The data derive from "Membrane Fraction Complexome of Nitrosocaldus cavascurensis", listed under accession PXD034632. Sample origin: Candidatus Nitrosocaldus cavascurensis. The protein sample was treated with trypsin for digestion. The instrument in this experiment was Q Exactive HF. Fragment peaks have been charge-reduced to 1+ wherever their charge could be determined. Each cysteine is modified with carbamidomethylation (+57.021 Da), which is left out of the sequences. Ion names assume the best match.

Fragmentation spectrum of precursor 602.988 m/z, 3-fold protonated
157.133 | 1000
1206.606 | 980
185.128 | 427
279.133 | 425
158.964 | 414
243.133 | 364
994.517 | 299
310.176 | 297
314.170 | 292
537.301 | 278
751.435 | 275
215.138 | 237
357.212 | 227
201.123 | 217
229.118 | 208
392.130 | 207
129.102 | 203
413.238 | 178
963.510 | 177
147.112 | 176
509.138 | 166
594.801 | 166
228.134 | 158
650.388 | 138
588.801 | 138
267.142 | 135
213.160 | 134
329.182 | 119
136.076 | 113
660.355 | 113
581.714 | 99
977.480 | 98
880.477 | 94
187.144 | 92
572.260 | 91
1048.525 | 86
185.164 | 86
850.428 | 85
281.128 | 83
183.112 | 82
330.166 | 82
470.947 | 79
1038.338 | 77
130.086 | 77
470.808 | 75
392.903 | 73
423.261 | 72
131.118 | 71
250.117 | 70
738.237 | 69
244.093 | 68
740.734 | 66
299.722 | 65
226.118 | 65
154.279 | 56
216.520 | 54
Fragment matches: 147.11 [y1], 310.18 [y2], 423.26 [y3], 537.30 [y4], 650.39 [y5], 751.44 [y6], 880.48 [y7], 994.52 [y8], 185.13 [b2], 314.17 [b3], 413.24 [b4], 129.10 [y1-H2O], 130.09 [y1-NH3], 1048.53 [y9-NH3], 157.13 [a2], 329.18 [internal TIN], 330.17 [internal LDT], 136.08 [imm(Y)]
Peptide call: AIEVLDTANETINIYK
Match confidence: 0.99
Modified residues: none | Formula: C80H131N19O28 | Theoretical neutral mass: 1805.9411 Da | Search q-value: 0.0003 | Source protein: Putative CorA-like transport protein (NCAV_1238, A0A2K5ARZ6) | Location: 226-241 | Protein's organism: Candidatus Nitrosocaldus | Observed mass: 1805.942 Da | Order not shown by the fragments: A1-I2, L5-A8